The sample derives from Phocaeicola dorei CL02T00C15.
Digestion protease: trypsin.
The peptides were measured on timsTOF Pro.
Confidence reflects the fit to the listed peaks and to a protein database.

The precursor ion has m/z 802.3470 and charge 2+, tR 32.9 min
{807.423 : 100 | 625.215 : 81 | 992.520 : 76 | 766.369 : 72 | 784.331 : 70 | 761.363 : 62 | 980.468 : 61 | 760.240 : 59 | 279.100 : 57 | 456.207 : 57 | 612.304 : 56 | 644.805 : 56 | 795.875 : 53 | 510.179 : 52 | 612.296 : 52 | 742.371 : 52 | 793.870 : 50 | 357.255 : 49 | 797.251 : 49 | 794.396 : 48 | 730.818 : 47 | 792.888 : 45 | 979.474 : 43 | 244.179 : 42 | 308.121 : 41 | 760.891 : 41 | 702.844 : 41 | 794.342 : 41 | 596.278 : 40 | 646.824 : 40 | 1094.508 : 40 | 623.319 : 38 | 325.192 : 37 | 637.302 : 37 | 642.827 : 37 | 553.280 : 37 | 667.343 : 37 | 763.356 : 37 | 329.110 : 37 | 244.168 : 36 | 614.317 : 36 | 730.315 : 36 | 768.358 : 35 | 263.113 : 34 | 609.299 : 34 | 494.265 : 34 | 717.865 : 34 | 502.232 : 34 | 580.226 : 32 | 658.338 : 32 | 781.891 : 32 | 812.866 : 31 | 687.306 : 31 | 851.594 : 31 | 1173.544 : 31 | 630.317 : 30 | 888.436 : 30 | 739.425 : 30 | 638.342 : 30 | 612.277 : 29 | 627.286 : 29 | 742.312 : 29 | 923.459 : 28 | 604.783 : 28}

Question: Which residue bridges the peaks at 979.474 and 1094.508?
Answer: A difference of 115.034 is observed; it matches aspartate (D), residue mass 115.027.

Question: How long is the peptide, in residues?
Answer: A total of 15 residues.

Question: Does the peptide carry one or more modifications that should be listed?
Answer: No modifications to list.

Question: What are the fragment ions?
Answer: y2 (244.168), y3 (357.255), y7 (807.423), y9 (979.474), y10 (1094.508), y13++ (730.315), b3 (308.121), b5 (510.179), b6 (625.215), b8 (797.251), y13++ 13C (730.818)

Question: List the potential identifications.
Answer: SGYDSDGDGYTELPK (prob. 0.99)

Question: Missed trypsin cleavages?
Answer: No, none.